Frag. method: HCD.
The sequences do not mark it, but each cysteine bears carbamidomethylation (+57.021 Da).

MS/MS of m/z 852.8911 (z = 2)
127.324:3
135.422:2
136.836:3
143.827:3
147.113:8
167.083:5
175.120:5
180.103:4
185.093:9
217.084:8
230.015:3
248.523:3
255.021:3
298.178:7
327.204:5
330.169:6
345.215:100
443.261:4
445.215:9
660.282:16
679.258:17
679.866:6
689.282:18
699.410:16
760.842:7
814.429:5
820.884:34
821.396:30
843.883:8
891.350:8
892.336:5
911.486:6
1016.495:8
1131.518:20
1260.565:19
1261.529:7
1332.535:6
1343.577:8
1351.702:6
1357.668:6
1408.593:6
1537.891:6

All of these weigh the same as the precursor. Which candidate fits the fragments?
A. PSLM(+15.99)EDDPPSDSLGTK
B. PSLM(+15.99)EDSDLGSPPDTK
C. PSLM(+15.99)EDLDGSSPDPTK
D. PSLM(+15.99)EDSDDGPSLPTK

The answer is PSLM(+15.99)EDSDDGPSLPTK, option D. Matching the b and y ions to the spectrum gives 9 for A, 11 for B, 10 for C and 13 for D.

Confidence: confident, 99%
Marked peaks:
- 147.113: y1
- 167.083: b2-18
- 185.093: b2
- 298.178: b3
- 327.204: y3-18
- 345.215: y3
- 445.215: b4
- 689.282: b6
- 699.410: y7
- 760.842: y14^2+
- 814.429: y8
- 843.883: parent-18^2+
- 891.350: b8
- 1016.495: y10
- 1131.518: y11
- 1260.565: y12